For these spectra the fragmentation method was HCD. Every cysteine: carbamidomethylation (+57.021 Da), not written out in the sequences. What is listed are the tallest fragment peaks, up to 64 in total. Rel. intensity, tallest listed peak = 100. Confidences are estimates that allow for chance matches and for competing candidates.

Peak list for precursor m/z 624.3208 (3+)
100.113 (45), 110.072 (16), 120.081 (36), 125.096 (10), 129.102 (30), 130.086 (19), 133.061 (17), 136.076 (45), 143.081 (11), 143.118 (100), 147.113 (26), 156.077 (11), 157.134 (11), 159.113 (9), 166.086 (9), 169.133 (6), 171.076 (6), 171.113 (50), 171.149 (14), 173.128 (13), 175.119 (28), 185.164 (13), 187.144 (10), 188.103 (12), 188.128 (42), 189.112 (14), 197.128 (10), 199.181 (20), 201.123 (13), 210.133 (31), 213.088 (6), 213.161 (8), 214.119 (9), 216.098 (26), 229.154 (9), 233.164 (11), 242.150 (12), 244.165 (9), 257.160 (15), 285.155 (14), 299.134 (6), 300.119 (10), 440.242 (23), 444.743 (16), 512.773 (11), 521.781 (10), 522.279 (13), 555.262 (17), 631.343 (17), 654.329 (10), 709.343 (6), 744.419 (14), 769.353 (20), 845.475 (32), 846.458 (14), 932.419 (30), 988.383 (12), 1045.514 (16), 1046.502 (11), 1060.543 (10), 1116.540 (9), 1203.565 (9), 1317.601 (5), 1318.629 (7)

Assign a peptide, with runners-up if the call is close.
#1 AVAGGVVNSALYN[Deamidated]VDAGHR 0.99

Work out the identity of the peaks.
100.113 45 unknown
110.072 16 immonium H
120.081 36 unknown
125.096 10 unknown
129.102 30 unknown
130.086 19 unknown
133.061 17 unknown
136.076 45 immonium Y
143.081 11 unknown
143.118 100 a2
147.113 26 unknown
156.077 11 unknown
157.134 11 unknown
159.113 9 unknown
166.086 9 unknown
169.133 6 unknown
171.076 6 unknown
171.113 50 b2
171.149 14 unknown
173.128 13 unknown
175.119 28 y1
185.164 13 unknown
187.144 10 unknown
188.103 12 unknown
188.128 42 unknown
189.112 14 unknown
197.128 10 unknown
199.181 20 unknown
201.123 13 unknown
210.133 31 unknown
213.088 6 unknown
213.161 8 unknown
214.119 9 int(GGV)
216.098 26 unknown
229.154 9 unknown
233.164 11 unknown
242.150 12 b3
244.165 9 unknown
257.160 15 unknown
285.155 14 int(VAGG)
299.134 6 unknown
300.119 10 unknown
440.242 23 y4
444.743 16 unknown
512.773 11 unknown
521.781 10 unknown
522.279 13 unknown
555.262 17 y5
631.343 17 unknown
654.329 10 y6
709.343 6 unknown
744.419 14 unknown
769.353 20 y7
845.475 32 unknown
846.458 14 unknown
932.419 30 y8
988.383 12 unknown
1045.514 16 y9
1046.502 11 unknown
1060.543 10 unknown
1116.540 9 y10
1203.565 9 y11
1317.601 5 y12
1318.629 7 unknown

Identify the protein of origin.
Prohibitin 1 (PHB1, P35232), residues 17 to 35.